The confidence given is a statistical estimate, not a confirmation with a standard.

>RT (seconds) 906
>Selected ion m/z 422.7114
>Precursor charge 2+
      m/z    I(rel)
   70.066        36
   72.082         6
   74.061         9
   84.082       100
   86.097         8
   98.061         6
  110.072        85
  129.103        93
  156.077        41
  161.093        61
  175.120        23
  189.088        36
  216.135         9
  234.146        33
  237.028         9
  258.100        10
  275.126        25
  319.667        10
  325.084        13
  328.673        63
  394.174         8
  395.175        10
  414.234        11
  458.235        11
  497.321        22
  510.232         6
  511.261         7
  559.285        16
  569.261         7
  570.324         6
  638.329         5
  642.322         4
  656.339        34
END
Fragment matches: 234.146 = y2 +SK; 458.235 = y4 +SH; 559.285 = y5 +T; 656.339 = y6 +P; 328.673 = y6++; 189.088 = b2 +TS; 129.103 = y1-H2O; 216.135 = y2-H2O; 638.329 = y6-H2O; 319.667 = y6-H2O++; 74.061 = a1; 161.093 = a2; 510.232 = internal PTSHS; 70.066 = immonium P; 84.082 = immonium K-NH3; 110.072 = immonium H
Peptide call: TSPTSHSK (confident, 98%)
Mods: none
Theoretical neutral mass: 843.4086 Da
Share of listed intensity explained: 74%
Backbone bonds with an ion: 4 of 7
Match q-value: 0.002
Protein: Telomere-associated protein RIF1 (Rif1, Q6PR54)
Protein positions: 2190-2197
Measured neutral mass: 843.408 Da
Stretches of unproven order: T1-S2, S5-H6, S7-K8

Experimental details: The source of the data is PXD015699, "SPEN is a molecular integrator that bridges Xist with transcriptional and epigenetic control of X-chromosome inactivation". This sample is of Mus musculus origin. Experimental condition: material: nuclear extract; extract: GFP-trap immunoprecipitate. Proteins were digested with trypsin. Peptides were fragmented with HCD and the spectra were recorded on Q Exactive HF-X.